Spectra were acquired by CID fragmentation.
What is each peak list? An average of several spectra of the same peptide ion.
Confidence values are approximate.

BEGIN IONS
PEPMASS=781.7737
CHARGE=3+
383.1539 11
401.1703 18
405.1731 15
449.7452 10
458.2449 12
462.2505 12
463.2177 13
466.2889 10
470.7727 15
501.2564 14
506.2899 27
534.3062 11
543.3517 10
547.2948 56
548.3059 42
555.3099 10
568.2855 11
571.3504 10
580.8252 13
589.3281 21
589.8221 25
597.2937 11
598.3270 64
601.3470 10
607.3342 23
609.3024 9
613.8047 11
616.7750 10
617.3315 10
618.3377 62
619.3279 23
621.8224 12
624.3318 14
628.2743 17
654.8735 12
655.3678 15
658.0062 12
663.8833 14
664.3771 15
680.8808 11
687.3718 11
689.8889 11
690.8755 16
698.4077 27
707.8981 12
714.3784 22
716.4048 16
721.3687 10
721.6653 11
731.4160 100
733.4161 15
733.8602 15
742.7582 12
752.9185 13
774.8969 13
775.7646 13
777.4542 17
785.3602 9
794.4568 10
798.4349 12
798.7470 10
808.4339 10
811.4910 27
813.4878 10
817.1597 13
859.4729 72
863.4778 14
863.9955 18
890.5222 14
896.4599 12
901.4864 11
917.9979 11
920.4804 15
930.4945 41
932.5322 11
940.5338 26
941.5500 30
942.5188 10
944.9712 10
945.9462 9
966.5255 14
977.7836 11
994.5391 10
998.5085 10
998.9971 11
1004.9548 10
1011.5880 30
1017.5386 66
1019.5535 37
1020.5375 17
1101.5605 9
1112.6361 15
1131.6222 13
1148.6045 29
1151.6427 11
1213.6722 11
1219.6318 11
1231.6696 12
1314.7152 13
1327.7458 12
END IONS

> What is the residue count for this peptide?
It contains 21 residues.

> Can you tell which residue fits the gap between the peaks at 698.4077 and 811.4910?
The peaks are 113.0833 apart, matching leucine or isoleucine (L/I) with residue mass 113.0841.

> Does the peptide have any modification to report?
No.

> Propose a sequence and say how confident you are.
KVQTLQLEATTLSAQLAMLQR 0.99

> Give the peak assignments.
y4 = 547.2948, y5 = 618.3377, y6 = 731.4160, y7 = 859.4729, y8 = 930.4945, y9 = 1017.5386, y11 = 1231.6696, y18(2+) = 994.5391, b6 = 698.4077, b7 = 811.4910, b8 = 940.5338, b8(2+) = 470.7727, b9 = 1011.5880, b9(2+) = 506.2899, b10 = 1112.6361, b11 = 1213.6722, b11(2+) = 607.3342, b12(2+) = 663.8833, b16(2+) = 863.4778, y6-17 = 714.3784, y12-18 = 1314.7152, b7-17 = 794.4568, b8-17(2+) = 462.2505, b10-17(2+) = 548.3059, b11-18(2+) = 598.3270, b12-18(2+) = 654.8735, b12-17(2+) = 655.3678, b15-17(2+) = 798.4349, precursor-18(3+) = 775.7646, b12(2+) isotope = 664.3771, b8 isotope = 941.5500